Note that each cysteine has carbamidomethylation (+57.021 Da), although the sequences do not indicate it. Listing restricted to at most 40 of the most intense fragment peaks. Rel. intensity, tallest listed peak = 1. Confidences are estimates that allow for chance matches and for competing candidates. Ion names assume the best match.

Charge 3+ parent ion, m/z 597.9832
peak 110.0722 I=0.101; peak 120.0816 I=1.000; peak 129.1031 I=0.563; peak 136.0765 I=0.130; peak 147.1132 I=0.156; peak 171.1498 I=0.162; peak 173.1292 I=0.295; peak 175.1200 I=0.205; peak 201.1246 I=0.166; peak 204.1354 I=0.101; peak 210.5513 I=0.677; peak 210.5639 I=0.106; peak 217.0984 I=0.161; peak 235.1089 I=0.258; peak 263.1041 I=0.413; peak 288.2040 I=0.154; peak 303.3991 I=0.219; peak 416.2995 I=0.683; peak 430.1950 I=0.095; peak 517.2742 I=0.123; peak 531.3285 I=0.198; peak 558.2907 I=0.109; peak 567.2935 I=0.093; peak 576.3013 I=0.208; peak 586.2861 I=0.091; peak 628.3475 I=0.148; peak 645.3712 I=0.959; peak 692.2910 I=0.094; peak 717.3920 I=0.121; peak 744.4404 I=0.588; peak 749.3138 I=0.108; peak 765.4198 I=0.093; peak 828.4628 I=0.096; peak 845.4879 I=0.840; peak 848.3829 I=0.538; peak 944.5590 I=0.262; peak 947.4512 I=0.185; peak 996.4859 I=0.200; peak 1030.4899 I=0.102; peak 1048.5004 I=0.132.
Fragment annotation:
147.1132 y1+ +K
416.2995 y3+ +IR
531.3285 y4+ +D
645.3712 y5+ +N
744.4404 y6+ +V
845.4879 y7+ +T
944.5590 y8+ +V
765.4198 y14++
263.1041 b2+ +FD
692.2910 b6+
749.3138 b7+ +G
848.3829 b8+ +V
947.4512 b9+ +V
1048.5004 b10+ +T
129.1031 y1-H2O+
628.3475 y5-NH3+
828.4628 y7-NH3+
1030.4899 b10-H2O+
235.1089 a2+
173.1292 internal VT-CO
201.1246 internal VT
430.1950 internal DADK
120.0816 F immonium
Interpretation: FDADKDGVVTVNDIRK
ID confidence: confident, 99%
Calculated monoisotopic mass: 1790.9163 Da
Mass error: +6.4 ppm
Backbone bonds with an ion: 10 of 15
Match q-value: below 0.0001
Protein match: Mitochondrial proton/calcium exchanger protein (Letm1, P91927)
Location: 782-797
Protein's organism: Drosophila melanogaster
Order taken from the database: F1-D2, A3-D6, I14-R15

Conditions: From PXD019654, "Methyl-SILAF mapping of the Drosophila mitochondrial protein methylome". The sample was obtained from Drosophila melanogaster. The digestion used trypsin. Fragmented using HCD.